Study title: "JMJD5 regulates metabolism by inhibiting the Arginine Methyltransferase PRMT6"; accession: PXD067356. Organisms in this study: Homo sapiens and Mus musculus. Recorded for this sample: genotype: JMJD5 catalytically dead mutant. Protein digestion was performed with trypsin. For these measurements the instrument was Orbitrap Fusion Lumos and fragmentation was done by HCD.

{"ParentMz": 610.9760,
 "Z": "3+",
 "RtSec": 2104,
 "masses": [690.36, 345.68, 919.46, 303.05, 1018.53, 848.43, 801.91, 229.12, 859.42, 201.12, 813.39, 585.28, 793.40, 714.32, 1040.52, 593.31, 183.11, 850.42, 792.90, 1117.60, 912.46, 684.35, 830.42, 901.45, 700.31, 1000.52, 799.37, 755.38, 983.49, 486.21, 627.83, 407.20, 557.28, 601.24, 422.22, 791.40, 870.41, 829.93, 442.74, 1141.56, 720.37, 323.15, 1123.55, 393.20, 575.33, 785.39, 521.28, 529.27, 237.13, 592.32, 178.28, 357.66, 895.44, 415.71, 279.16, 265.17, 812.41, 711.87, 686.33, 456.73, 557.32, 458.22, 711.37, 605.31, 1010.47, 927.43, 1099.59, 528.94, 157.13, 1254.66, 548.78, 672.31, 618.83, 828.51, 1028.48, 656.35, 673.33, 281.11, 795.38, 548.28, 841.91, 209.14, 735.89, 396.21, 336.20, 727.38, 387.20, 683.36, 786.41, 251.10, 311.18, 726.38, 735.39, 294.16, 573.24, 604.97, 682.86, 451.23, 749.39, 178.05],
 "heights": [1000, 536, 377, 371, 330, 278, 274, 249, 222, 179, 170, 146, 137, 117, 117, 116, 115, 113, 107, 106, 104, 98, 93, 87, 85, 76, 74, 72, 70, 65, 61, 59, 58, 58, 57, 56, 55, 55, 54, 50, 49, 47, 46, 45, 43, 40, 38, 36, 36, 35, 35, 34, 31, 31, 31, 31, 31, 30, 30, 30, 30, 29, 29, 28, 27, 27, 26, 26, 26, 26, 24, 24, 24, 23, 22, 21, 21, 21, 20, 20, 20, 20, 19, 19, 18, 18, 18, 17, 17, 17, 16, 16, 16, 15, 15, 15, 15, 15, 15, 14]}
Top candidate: LDYGQHVVAGTPGRVFD
Estimated probability: 0.99
PTMs: none | Calculated mass: 1829.9060 Da | Precursor error: +0.1 ppm | Neutral mass: 1829.906 Da | Residues the ladder does not order: G4-Q5, G13-R14, F16-D17
Fragment annotation: 201.12 is a2, 209.14 is int HV-CO, 229.12 is b2, 237.13 is int HV, 281.11 is y2, 311.18 is int PGR, 323.15 is int GQH, 336.20 is int HVV, 345.68 is y6^2, 357.66 is b6^2, 387.20 is y7-H2O^2, 396.21 is y7^2, 407.20 is b7^2, 415.71 is y8-H2O^2, 422.22 is int GQHV, 451.23 is y9-H2O^2, 456.73 is b8^2, 486.21 is int YGQH, 557.32 is int PGRVF, 593.31 is y5, 604.97 is precursor-H2O^3, 605.31 is precursor-H2O^3+i, 618.83 is y12-H2O^2, 627.83 is y12^2, 673.33 is y6-NH3, 682.86 is y13-H2O^2, 683.36 is y13-H2O^2+i, 686.33 is a6, 690.36 is y6, 711.37 is y14-H2O^2, 711.87 is y14-H2O^2+i, 714.32 is b6, 720.37 is y14^2, 726.38 is b14^2, 785.39 is a7, 791.40 is y7, 792.90 is y15-H2O^2, 793.40 is y15-H2O^2+i, 795.38 is b7-H2O, 801.91 is y15^2, 813.39 is b7, 830.42 is y8-H2O, 848.43 is y8, 850.42 is y16-H2O^2, 859.42 is y16^2, 901.45 is y9-H2O, 912.46 is b8, 919.46 is y9, 983.49 is b9, 1000.52 is y10-H2O, 1018.53 is y10, 1040.52 is b10, 1099.59 is y11-H2O, 1117.60 is y11, 1123.55 is b11-H2O, 1141.56 is b11, 1254.66 is y12